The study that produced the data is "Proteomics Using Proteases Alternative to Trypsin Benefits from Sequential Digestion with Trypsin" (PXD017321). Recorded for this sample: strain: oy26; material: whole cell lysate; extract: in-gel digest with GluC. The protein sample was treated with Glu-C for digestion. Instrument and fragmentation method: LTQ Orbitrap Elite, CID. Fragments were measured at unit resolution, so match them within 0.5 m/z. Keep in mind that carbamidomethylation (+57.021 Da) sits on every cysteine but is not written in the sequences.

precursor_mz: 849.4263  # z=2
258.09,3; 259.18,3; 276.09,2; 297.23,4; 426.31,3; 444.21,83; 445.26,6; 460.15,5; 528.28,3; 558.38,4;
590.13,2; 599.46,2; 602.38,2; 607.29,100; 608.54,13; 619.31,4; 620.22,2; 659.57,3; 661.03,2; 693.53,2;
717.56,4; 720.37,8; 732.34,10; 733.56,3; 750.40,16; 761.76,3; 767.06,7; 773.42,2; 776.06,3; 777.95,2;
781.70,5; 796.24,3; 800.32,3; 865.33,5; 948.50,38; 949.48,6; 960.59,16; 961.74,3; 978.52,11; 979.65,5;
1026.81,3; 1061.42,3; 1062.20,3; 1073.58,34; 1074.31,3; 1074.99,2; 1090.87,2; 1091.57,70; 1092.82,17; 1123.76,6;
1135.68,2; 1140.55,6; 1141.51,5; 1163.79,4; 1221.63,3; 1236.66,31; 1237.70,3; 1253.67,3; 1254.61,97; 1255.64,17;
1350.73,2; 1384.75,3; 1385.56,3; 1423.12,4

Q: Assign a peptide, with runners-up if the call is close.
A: LSIYCIDLLYPAQE
P(correct): 99%

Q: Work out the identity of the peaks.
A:
y5	607.29
b10	1254.61
y4	444.21
b9	1091.57
y8	948.50
b9-H2O	1073.58
b10-H2O	1236.66
b10+i	1255.64
b8-H2O	960.59
b6	750.40
b8	978.52
b6-H2O	732.34
y6	720.37
y4+i	445.26
y8+i	949.48
b8+i	979.65
b7	865.33
b5-H2O	619.31
b8-H2O+i	961.74
b10-H2O+i	1237.70
y11+i	1385.56
y10	1221.63
y11	1384.75
y2-H2O	258.09
y4-H2O	426.31
y2	276.09